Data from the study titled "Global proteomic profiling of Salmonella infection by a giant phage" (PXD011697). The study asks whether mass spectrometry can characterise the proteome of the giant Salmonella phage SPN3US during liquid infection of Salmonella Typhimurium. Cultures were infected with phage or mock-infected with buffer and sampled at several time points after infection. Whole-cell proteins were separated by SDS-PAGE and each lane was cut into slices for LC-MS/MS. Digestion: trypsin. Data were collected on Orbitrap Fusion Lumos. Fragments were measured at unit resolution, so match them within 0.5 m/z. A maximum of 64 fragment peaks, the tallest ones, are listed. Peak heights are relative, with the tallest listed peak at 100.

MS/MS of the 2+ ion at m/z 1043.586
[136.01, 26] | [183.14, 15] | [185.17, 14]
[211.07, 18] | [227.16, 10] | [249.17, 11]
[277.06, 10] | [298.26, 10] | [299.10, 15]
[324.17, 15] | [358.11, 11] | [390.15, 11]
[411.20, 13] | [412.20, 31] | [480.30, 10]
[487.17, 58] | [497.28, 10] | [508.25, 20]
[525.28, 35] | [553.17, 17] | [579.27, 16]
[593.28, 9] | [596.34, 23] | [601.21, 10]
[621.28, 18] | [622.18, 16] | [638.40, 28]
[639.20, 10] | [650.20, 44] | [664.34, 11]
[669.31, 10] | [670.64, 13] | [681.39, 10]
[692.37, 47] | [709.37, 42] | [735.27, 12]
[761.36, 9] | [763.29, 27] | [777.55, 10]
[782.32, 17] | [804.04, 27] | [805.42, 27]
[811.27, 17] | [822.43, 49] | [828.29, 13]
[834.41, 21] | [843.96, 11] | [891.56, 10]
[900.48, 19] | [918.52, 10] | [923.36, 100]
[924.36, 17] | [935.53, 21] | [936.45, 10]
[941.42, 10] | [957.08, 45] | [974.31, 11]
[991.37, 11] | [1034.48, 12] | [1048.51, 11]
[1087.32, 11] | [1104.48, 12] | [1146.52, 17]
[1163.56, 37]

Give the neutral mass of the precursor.
First m/z − 1.00728, then × 2: 2085.157 Da.

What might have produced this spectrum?
LLANILALLNNPPYEYIAA
Probability correct: 99%
Could also be: nothing close

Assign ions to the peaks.
m/z 923.36: y8
m/z 822.43: b8
m/z 692.37: b7-NH3
m/z 709.37: b7
m/z 1163.56: b11
m/z 525.28: b5
m/z 412.20: b4
m/z 638.40: b6
m/z 805.42: b8-NH3
m/z 136.01: imm. Y
m/z 935.53: b9
m/z 508.25: b5-NH3
m/z 621.28: b6-NH3
m/z 1146.52: b11-NH3
m/z 924.36: y8 isotope
m/z 1034.48: precursor-H2O^2
m/z 681.39: a7
m/z 227.16: b2
m/z 497.28: a5
m/z 918.52: b9-NH3
m/z 936.45: b9 isotope
m/z 298.26: b3